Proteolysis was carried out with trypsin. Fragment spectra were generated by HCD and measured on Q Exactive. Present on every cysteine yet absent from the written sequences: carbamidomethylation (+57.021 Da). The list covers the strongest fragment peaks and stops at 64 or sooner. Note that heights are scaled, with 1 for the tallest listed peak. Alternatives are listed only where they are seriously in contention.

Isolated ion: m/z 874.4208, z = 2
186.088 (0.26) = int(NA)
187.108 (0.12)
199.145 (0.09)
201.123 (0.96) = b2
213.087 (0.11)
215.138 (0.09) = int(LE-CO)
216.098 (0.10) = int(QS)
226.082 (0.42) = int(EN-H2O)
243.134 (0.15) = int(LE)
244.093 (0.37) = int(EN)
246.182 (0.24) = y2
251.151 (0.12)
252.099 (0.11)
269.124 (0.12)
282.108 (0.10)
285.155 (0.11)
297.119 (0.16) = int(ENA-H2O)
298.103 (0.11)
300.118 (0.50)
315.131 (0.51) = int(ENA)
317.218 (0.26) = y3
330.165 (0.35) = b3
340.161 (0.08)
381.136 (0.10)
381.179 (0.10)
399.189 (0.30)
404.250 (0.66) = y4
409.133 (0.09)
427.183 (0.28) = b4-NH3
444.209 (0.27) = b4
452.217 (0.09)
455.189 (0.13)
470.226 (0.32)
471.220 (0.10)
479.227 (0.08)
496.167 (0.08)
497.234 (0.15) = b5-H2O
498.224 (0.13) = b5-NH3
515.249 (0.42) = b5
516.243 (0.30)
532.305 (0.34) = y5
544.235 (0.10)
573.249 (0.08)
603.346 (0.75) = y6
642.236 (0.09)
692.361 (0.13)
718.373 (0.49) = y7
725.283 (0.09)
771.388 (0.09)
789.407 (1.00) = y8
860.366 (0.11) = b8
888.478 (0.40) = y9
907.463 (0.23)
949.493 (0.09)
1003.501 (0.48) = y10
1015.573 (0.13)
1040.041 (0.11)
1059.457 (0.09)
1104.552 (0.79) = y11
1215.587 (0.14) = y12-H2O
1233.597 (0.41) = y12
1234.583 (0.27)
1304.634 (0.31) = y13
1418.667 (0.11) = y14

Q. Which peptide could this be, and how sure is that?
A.
1) SLENAETDVADAQSAVK, 0.99